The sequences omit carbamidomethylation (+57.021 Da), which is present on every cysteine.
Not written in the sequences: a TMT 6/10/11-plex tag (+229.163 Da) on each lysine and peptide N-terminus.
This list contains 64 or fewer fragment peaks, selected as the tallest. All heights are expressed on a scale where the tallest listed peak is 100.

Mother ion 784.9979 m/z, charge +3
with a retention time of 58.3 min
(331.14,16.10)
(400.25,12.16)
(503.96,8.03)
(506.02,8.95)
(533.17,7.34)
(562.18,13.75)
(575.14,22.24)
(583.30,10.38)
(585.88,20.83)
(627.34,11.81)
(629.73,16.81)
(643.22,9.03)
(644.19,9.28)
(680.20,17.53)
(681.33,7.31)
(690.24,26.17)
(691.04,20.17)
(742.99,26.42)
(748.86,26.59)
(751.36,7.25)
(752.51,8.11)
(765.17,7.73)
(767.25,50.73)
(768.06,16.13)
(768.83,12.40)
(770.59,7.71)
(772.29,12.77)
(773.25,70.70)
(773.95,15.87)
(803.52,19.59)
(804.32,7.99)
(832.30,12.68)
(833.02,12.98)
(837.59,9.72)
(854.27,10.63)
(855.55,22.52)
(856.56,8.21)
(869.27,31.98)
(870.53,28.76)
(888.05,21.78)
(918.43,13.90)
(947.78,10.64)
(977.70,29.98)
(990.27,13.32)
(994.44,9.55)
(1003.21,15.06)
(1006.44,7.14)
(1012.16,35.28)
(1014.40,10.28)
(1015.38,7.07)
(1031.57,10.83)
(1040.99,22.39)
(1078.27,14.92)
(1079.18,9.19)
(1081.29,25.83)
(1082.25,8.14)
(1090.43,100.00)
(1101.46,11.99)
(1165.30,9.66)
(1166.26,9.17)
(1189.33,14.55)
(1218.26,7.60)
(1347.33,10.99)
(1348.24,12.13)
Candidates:
1) ESSFSSCSSSCDLDDEGVR: almost certain
Modifications: only the fixed ones
Chemical formula: C89[13C]4H146N25[15N]O41S2
Monoisotopic mass: 2351.9685 Da
Precursor error: +1.4 ppm
Share of listed intensity explained: 40%
Bond coverage: 14 of 18
Stretches of unproven order: E1-S3, D12-L13, G17-V18
Fragment matches:
331.14,y3
533.17,b3
575.14,y5
583.30,y10^2
585.88,b9-H2O^2
680.20,b4
681.33,b4+i
690.24,y6
767.25,b5
768.06,b5+i
832.30,b13^2
854.27,b6
918.43,y8
947.78,b15^2
1012.16,b16^2
1014.40,b7
1015.38,b7+i
1078.27,y9
1079.18,y9+i
1090.43,b18^2
1101.46,b8
1165.30,y10

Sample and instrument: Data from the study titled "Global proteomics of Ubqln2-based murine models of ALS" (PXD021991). The study covers Homo sapiens and Mus musculus. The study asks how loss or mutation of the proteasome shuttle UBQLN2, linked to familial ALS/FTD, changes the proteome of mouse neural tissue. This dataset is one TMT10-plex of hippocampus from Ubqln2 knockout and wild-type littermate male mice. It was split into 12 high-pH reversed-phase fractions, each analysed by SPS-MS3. Experimental condition: material: hippocampus; tmt channels: Ubqln2 knockout and wild type littermates mixed; method: TMT10-plex SPS-MS3, Orbitrap Fusion; fraction: 4. For digestion, trypsin was used. The spectra were recorded with CID fragmentation. Fragment m/z values are accurate only to about 0.5.